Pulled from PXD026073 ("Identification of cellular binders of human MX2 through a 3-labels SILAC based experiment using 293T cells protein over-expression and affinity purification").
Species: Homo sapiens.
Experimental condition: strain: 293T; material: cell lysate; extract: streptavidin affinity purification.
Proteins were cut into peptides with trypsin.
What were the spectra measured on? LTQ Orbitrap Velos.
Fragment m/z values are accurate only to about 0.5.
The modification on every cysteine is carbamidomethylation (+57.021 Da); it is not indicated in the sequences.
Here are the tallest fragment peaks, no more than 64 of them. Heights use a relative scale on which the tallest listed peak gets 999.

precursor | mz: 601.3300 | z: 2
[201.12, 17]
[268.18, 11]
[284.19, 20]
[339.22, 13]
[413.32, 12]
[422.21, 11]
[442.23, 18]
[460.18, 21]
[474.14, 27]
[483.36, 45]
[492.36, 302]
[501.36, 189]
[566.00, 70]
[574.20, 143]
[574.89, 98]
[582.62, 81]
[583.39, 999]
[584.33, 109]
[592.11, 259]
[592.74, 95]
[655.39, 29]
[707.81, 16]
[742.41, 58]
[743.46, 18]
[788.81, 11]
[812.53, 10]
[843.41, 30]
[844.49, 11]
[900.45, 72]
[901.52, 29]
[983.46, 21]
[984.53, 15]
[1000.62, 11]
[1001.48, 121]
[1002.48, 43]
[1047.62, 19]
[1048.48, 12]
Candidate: VTTGTSNTTAIK[Label:13C(6)15N(2)] (confidence 99%)
Mods: a heavy SILAC label on K12
Intensity explained: 42%
Bond coverage: 7 of 11
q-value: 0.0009
From protein: Retinoblastoma-binding protein 5 (RBBP5, Q15291)
Fragment matches:
y2: 268.18
y3: 339.22
y6: 655.39
y7: 742.41
y8: 843.41
y9: 900.45
y10: 1001.48
y10++: 501.36
b2: 201.12
b5: 460.18
y10-H2O: 983.46
y10-H2O++: 492.36
b3-H2O: 284.19
b5-H2O: 442.23
precursor-H2O++: 592.11
y7 M+1: 743.46
y8 M+1: 844.49
y9 M+1: 901.52
y10 M+1: 1002.48